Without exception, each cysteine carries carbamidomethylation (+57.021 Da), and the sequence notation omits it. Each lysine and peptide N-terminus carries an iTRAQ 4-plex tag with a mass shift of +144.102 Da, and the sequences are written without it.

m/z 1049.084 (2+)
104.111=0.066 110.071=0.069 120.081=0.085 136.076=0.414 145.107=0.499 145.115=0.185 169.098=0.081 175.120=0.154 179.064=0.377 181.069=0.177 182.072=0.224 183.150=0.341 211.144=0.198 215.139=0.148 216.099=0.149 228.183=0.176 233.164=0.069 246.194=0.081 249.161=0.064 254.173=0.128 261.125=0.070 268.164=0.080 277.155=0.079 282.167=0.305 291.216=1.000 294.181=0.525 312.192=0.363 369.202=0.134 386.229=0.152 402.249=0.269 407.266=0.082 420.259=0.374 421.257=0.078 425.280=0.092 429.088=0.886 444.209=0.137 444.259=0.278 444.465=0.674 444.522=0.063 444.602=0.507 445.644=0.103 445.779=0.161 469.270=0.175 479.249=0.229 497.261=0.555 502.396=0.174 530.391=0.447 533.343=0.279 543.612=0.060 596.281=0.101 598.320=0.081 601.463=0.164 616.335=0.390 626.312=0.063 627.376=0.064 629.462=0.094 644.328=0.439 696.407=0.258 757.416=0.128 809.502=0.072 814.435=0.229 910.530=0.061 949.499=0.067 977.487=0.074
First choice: HSQFIGYPITLYLEK
Reliability: uncertain, 50%
Runners-up: HSQFLGYPITLYLEK, uncertain, 50%
The sequence fits with Ile and with Leu.
Precursor neutral mass: 2096.153 Da
Fragment matches for the leading candidate:
291.216 → y1
497.261 → b3
294.181 → internal PIT-H2O
644.328 → b4
136.076 → imm(Y)
616.335 → a4
420.259 → y2
312.192 → internal PIT
282.167 → b1
533.343 → y3
402.249 → y2-H2O
696.407 → y4
479.249 → b3-H2O
814.435 → b6
469.270 → a3
369.202 → b2
757.416 → b5
254.173 → a1
425.280 → internal PITL
120.081 → imm(F)
110.071 → imm(H)
626.312 → b4-H2O

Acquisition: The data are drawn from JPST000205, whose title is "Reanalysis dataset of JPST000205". The sample derives from Homo sapiens. Recorded for this sample: strain: HCT116; material: cells; health: colorectal cancer; itraq mix: metastatic clone (116, 117) vs non-metastatic parent clone (114, 115). Digest: trypsin. Analysis was carried out on LTQ Orbitrap Velos.